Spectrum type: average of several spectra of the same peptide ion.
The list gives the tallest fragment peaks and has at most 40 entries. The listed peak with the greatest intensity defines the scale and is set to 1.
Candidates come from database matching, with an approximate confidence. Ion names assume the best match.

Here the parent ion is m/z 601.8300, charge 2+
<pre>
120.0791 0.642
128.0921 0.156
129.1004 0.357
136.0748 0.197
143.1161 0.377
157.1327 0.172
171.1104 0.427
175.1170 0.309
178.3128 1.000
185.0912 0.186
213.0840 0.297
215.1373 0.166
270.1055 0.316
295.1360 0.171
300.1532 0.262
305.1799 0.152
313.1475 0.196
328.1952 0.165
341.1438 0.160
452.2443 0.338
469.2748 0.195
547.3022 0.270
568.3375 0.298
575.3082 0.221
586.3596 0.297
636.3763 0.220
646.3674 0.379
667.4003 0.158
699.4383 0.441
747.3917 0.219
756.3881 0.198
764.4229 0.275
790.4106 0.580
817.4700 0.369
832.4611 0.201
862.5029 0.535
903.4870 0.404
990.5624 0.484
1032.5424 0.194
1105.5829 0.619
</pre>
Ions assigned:
ion	m/z
immonium Y	136.0748
y1+	175.1170
a2+	185.0912
b2+	213.0840
b3+	270.1055
a4+	313.1475
b4+	341.1438
y5+	586.3596
y6+	699.4383
y7+	862.5029
y9+	990.5624
y10+	1105.5829
Top hit: PDGAYLLNLAR
Confidence: very high
Modified residues: none | Elemental formula: C54H87N15O16 | Theoretical neutral mass: 1201.6455 Da | Intensity explained: 32% | Bond coverage: 7 of 10 | Protein match: Glyoxylate/hydroxypyruvate reductase A (ghrA, P75913) | Organism: Escherichia coli

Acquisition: Sample from Escherichia coli. The experiment used HCD for fragmentation.